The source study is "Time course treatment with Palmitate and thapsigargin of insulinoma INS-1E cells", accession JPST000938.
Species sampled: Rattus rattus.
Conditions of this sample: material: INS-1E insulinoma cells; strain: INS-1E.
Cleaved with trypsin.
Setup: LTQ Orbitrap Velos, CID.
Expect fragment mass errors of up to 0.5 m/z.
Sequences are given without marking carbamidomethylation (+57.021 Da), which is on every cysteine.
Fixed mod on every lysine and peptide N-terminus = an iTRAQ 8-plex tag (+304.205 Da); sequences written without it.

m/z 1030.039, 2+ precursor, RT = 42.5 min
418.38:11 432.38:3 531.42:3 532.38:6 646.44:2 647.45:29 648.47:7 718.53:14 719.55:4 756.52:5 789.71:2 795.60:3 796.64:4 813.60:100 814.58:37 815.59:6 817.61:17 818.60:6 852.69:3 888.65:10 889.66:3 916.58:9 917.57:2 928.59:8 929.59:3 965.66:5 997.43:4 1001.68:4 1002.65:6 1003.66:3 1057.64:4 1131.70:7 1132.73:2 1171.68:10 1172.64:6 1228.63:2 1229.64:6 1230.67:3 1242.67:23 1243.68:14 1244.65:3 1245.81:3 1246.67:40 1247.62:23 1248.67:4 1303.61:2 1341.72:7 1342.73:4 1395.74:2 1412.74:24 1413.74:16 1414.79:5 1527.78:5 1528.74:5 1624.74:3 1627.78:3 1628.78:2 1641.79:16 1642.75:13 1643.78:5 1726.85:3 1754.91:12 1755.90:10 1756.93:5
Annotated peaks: 418.38 is b1, 432.38 is y4, 531.42 is y5, 532.38 is b2, 647.45 is b3, 648.47 is b3+i, 718.53 is b4, 719.55 is b4+i, 756.52 is y7, 795.60 is y8-H2O, 813.60 is y8, 814.58 is y8+i, 817.61 is b5, 818.60 is b5+i, 888.65 is b6, 889.66 is b6+i, 928.59 is y9, 929.59 is y9+i, 1002.65 is b7, 1003.66 is b7+i, 1057.64 is y10, 1131.70 is b8, 1132.73 is b8+i, 1171.68 is y11, 1172.64 is y11+i, 1228.63 is b9-H2O, 1229.64 is b9-NH3, 1230.67 is b9-NH3+i, 1242.67 is y12, 1243.68 is y12+i, 1246.67 is b9, 1247.62 is b9+i, 1303.61 is b10, 1341.72 is y13, 1342.73 is y13+i, 1395.74 is y14-NH3, 1412.74 is y14, 1413.74 is y14+i, 1527.78 is y15, 1528.74 is b12, 1627.78 is b13, 1628.78 is b13+i, 1641.79 is y16, 1642.75 is y16+i, 1726.85 is b14
Plausible peptides:
1. INDAVANEDGPQVVTGR - 99%
PTMs: only the fixed ones; Theoretical neutral mass: 2058.0649 Da; Share of listed intensity explained: 85%; Bond coverage: 13 of 16; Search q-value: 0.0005; Observed mass: 2058.063 Da; Residues the ladder does not order: P11-Q12, T15-R17